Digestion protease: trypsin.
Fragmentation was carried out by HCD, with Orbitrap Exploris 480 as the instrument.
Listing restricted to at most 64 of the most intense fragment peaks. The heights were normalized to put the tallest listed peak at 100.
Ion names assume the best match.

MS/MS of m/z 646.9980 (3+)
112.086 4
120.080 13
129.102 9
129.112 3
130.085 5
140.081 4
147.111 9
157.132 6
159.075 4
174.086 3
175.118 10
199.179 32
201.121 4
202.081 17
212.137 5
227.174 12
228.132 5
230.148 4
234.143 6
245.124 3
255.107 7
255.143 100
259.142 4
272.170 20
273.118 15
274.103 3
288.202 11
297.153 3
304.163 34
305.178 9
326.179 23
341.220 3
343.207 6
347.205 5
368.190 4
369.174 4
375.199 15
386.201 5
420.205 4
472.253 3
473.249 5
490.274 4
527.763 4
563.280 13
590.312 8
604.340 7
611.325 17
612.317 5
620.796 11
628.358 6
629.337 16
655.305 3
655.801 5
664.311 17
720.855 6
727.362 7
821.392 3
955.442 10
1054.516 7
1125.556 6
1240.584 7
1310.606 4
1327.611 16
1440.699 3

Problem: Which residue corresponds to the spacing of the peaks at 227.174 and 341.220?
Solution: A difference of 114.046 is observed; it matches asparagine (N), residue mass 114.043.

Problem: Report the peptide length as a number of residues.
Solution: 19 residues long.

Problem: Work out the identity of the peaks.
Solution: 199.179 (a2); 664.311 (y13²⁺); 1327.611 (y13); 273.118 (int(NSA)); 563.280 (y11²⁺); 227.174 (b2); 620.796 (y12²⁺); 955.442 (y9); 305.178 (y3); 129.102 (y1-H2O); 147.111 (y1); 590.312 (y6); 255.107 (int(NSA-H2O)); 727.362 (y7); 1240.584 (y12); 1054.516 (y10); 234.143 (y2); 1125.556 (y11); 720.855 (y14²⁺); 386.201 (int(LNSA)); 130.085 (y1-NH3); 655.801 (y13-NH3²⁺); 1310.606 (y13-NH3); 527.763 (y10²⁺); 420.205 (y4); 655.305 (y13-H2O²⁺); 341.220 (b3); 274.103 (int(SN(deam)A)); 1440.699 (y14)

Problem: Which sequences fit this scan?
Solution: ILNSAISN(deam)AVNNHGLDASK (0.99)

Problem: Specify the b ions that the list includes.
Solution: b2 and b3.